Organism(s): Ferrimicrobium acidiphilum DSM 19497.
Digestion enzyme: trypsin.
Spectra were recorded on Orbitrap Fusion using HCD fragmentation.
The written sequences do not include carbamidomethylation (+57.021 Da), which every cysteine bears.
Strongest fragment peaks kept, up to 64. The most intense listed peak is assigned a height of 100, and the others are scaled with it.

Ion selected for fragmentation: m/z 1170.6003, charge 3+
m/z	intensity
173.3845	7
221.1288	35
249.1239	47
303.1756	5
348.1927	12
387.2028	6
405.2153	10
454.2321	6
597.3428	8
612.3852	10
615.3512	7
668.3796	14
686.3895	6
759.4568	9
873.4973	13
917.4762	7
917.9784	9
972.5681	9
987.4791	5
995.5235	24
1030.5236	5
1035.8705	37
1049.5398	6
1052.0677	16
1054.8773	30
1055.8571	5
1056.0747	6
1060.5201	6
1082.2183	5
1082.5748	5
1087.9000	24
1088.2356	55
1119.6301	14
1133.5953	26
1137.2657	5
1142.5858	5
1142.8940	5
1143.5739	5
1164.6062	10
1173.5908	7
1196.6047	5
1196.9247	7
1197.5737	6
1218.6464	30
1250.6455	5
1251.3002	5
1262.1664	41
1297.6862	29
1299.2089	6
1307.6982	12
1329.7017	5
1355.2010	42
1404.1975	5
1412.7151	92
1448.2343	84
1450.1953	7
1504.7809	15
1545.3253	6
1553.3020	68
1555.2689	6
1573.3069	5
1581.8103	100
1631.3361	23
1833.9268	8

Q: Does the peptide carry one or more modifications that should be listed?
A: The answer is no.

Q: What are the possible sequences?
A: TFVGPLADDASVAYLRPETAQGMFVNFPLVQR [99%]

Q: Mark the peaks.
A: 303.1756 (y2), 612.3852 (y5), 759.4568 (y6), 873.4973 (y7), 972.5681 (y8), 1119.6301 (y9), 1307.6982 (y11), 1833.9268 (y16), 917.4762 (y16^2+), 995.5235 (y17^2+), 1052.0677 (y18^2+), 1133.5953 (y19^2+), 1218.6464 (y21^2+), 1262.1664 (y22^2+), 1297.6862 (y23^2+), 1355.2010 (y24^2+), 1412.7151 (y25^2+), 1448.2343 (y26^2+), 1504.7809 (y27^2+), 1553.3020 (y28^2+), 1581.8103 (y29^2+), 1054.8773 (y29^3+), 1631.3361 (y30^2+), 1087.9000 (y30^3+), 249.1239 (b2), 348.1927 (b3), 405.2153 (b4), 615.3512 (b6), 686.3895 (b7), 987.4791 (b10), 1173.5908 (b12), 1404.1975 (y25-NH3^2+), 1573.3069 (y29-NH3^2+), 387.2028 (b4-H2O), 597.3428 (b6-H2O), 668.3796 (b7-H2O), 221.1288 (a2), 1164.6062 (p-H2O^3+), 917.9784 (y16^2+ isotope), 1088.2356 (y30^3+ isotope)